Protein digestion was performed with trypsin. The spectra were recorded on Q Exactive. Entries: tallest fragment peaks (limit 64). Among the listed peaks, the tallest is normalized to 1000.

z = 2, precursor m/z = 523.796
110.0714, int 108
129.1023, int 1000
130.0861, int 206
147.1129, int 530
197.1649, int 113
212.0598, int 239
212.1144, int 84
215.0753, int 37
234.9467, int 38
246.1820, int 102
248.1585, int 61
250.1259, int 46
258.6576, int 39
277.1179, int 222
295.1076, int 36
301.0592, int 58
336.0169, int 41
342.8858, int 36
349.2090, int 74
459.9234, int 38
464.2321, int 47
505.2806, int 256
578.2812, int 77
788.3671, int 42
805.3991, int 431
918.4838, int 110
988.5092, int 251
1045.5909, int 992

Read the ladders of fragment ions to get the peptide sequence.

The precursor has m/z 523.796 and charge 2+, which gives a neutral mass of 1045.577 Da.

y ladder as read from the C-terminus, with water plus a proton (19.018) as the base:
y1 147.1129: +128.0951 = K
y2 248.1585: +101.0456 = T
y3 349.2090: +101.0505 = T
y4 464.2321: +115.0231 = D
y5 578.2812: +114.0491 = N
y7 805.3991: +227.1179 = a gap that may be L/I + N, or Q + V (this step gives no order)
y8 918.4838: +113.0847 = L/I
From the last y ion to the whole peptide (MH+): 128.10 = K

Partial sequence: KL[227.1179]NDTTK. Mass does not tell L from I, so L stands for either.

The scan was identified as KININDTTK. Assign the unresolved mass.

Gap 227.1179 -> NI (227.127)
Total: 1045.577 Da calculated, 1045.577 Da from the precursor.

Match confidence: 99%
Annotated peaks:
  147.1129 y1+
  248.1585 y2+
  349.2090 y3+
  464.2321 y4+
  578.2812 y5+
  805.3991 y7+
  918.4838 y8+
  129.1023 y1-H2O+
  130.0861 y1-NH3+
  788.3671 y7-NH3+